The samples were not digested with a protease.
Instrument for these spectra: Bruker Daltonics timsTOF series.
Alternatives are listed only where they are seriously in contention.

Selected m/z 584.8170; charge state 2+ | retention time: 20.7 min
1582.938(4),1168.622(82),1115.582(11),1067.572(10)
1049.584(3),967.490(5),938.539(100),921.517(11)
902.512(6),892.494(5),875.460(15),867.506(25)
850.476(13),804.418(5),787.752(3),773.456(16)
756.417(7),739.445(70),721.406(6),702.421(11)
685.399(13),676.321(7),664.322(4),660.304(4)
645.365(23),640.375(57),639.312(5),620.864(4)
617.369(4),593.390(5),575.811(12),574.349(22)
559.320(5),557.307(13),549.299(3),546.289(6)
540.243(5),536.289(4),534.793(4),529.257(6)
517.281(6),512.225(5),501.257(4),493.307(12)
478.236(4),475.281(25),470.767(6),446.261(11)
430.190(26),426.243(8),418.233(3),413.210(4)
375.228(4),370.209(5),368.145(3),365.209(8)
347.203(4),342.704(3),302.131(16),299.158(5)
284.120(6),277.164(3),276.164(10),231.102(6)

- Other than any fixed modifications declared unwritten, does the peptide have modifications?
  No, nothing to report.

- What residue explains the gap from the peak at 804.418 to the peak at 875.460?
  That is a gap of 71.042, so it matches alanine (A) (residue mass 71.037).

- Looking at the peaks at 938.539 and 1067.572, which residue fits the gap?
  gap=129.033; residue=glutamate (E); residue mass=129.043

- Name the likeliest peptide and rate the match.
    TEAQVFKAKF | 0.99

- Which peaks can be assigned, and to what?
  b2 = 231.102; y2-H2O = 276.164; y2-H2O 13C = 277.164; b3-H2O = 284.120; b3 = 302.131; y3-H2O = 347.203; y3 = 365.209; b4 = 430.190; y4 = 493.307; a5 = 501.257; b5-NH3 = 512.225; b5 = 529.257; prec-H2O++ = 575.811; y5 = 640.375; b6 = 676.321; y6 = 739.445; b7 = 804.418; y7-NH3 = 850.476; y7 = 867.506; b8 = 875.460; y8-NH3 = 921.517; y8 = 938.539; y9-H2O = 1049.584; y9 = 1067.572; prec = 1168.622

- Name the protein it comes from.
  Protein flightless-1 homolog (FLII, Q13045), residues 826 to 835.

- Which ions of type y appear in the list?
  y3, y4, y5, y6, y7, y8 and y9.

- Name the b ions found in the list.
  b2, b3, b4, b5, b6, b7 and b8.

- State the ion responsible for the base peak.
  Peak m/z 938.539 -> y8: the last 8 residues (AQVFKAKF), charge 1+.